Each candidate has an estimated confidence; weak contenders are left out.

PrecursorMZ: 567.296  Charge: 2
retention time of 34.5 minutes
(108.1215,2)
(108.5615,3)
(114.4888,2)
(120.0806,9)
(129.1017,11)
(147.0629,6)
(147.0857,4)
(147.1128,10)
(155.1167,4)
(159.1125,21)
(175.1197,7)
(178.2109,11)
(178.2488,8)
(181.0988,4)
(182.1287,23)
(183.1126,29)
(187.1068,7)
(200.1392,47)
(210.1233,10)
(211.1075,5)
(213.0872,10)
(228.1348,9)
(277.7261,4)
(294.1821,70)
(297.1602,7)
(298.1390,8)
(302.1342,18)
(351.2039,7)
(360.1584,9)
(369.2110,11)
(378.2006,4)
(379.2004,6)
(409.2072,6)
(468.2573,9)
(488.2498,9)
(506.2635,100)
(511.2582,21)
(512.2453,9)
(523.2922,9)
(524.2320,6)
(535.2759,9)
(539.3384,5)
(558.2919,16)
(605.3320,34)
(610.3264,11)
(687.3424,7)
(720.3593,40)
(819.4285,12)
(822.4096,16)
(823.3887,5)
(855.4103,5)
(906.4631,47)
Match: QVSVDVPDFK (99%)
Modified residues: none; Bonds covered: 8 of 9; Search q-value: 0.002; Observed mass: 1132.577 Da; Stretches of unproven order: Q1-V2
Fragment annotation:
y1	147.1128
y2	294.1821
y3	409.2072
y4	506.2635
y5	605.3320
y6	720.3593
y7	819.4285
y8	906.4631
b2	228.1348
y1-H2O	129.1017
y4-H2O	488.2498
b2-H2O	210.1233
b2-NH3	211.1075
b3-H2O	297.1602
b3-NH3	298.1390
b5-H2O	511.2582
b6-H2O	610.3264
b8-H2O	822.4096
b8-NH3	823.3887
a2	200.1392
prec-H2O(2+)	558.2919
int VS-CO	159.1125
int VS	187.1068
int PD	213.0872
int SVD	302.1342
int PDF	360.1584
immonium F	120.0806

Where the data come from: Source organism: Pyropia haitanensis. Sample details: material: thalli; treatment: hydrated (control). The proteins were cleaved with trypsin. The fragmentation method was HCD, and the measurements were made on Orbitrap Fusion Lumos.